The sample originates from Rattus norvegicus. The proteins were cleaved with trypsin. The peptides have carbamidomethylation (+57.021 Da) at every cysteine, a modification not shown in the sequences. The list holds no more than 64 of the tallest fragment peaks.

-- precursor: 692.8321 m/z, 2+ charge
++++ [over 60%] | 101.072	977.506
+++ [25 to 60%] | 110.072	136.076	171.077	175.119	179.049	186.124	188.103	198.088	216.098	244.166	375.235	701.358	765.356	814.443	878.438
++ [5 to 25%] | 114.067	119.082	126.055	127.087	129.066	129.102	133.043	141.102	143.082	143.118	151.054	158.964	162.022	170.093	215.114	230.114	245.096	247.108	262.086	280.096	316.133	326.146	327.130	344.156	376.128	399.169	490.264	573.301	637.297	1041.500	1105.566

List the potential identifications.
NTQYLQM[Oxidation]DSLR
How sure: secure, 99%

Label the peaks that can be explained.
175.119 [y1] | 375.235 [y3] | 490.264 [y4] | 637.297 [y5] | 765.356 [y6] | 878.438 [y7] | 1041.500 [y8] | 216.098 [b2] | 344.156 [b3] | 573.301 [y5-CH4SO] | 701.358 [y6-CH4SO] | 814.443 [y7-CH4SO] | 977.506 [y8-CH4SO] | 1105.566 [y9-CH4SO] | 198.088 [b2-H2O] | 326.146 [b3-H2O] | 327.130 [b3-NH3] | 188.103 [a2] | 101.072 [immonium Q] | 136.076 [immonium Y]